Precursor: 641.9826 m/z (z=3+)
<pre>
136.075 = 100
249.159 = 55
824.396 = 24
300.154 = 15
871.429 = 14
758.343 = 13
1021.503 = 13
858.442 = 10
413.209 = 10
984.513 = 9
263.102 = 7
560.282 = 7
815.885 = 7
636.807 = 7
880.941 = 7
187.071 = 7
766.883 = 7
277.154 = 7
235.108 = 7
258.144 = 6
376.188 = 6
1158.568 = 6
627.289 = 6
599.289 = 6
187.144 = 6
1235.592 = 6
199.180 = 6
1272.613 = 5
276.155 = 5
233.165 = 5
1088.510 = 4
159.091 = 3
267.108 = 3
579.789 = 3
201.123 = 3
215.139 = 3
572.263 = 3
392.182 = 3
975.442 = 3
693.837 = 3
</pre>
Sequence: YLDFINHYANLFHEK (very high, 99%)
Elemental formula: C92H126N22O24; Theoretical neutral mass: 1922.9315 Da; Precursor error: -2.9 ppm; Share of listed intensity explained: 73%; Protein: Cytoplasmic dynein 1 heavy chain 1 (DYNC1H1, Q14204); Protein's organism: Homo sapiens; Neutral mass: 1922.926 Da; Order not shown by the fragments: F4-I5, A9-L11, E14-K15
Fragment ions: 276.16 (y2), 413.21 (y3), 560.28 (y4), 858.44 (y7), 1021.50 (y8), 1158.57 (y9), 579.79 (y9++), 1272.61 (y10), 636.81 (y10++), 766.88 (y12++), 824.40 (y13++), 880.94 (y14++), 277.15 (b2), 392.18 (b3), 258.14 (y2-H2O), 815.89 (b13-H2O++), 249.16 (a2), 235.11 (int(YA)), 263.10 (int(DF)), 267.11 (int(HE)), 376.19 (int(LDF)), 136.08 (immonium Y)

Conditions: The origin of the sample is Homo sapiens. Lysis, acetone precipitation, two-step trypsin digestion, high-pH fractionation into 8 fractions, nano-LC (3 h gradient, C18) on an Orbitrap mass spectrometer, MaxQuant SILAC quantification. Sample details: run type: fraction series; material: primary fibroblasts, quiescent; genotype: mixed 1:1: Atg5 knockout and wild type with vector; method: SILAC 13C6 Arg/Lys heavy (wild type) vs light (Atg5-/-), high-pH fractionation, Q Exactive; silac mix: heavy wild type plus vector, light Atg5-/-; fraction: fraction 7. The peptide ions were fragmented by HCD.